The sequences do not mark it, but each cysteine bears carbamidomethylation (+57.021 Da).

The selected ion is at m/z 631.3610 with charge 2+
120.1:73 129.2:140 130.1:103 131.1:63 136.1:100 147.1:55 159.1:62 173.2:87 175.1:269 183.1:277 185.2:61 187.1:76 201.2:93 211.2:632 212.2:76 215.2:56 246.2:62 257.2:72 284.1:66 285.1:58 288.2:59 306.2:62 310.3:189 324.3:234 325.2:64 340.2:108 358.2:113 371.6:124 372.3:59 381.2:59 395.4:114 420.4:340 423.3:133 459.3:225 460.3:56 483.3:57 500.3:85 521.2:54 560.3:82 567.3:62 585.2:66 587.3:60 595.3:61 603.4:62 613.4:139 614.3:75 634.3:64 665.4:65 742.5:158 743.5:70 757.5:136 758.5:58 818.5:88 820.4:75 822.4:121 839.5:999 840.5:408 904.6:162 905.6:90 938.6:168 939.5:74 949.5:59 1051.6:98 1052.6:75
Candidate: LPIVPPADFHR
Probability: 99%
Molecular formula: C60H92N16O14
Precursor mass error: +7.6 ppm
Matched intensity: 56%
Taxon: Trypanosoma brucei
Precursor neutral mass: 1260.707 Da
Order not shown by the fragments: L1-P2, P6-D8, F9-H10
What each peak is: 175.1: y1 | 459.3: y3 | 742.5: y6 | 839.5: y7 | 420.4: y7^2+ | 938.6: y8 | 1051.6: y9 | 211.2: b2 | 324.3: b3 | 423.3: b4 | 822.4: y7-NH3 | 306.2: b3-H2O | 183.1: a2 | 395.4: a4 | 120.1: imm F | 460.3: y3 M+1 | 743.5: y6 M+1 | 840.5: y7 M+1 | 939.5: y8 M+1 | 1052.6: y9 M+1

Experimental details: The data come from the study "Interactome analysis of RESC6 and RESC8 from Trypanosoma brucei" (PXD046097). This sample is of Trypanosoma brucei origin. Digestion of the proteins employed trypsin. Fragmentation by HCD; spectra measured on Orbitrap Fusion Lumos. Expect fragment mass errors of up to 0.5 m/z.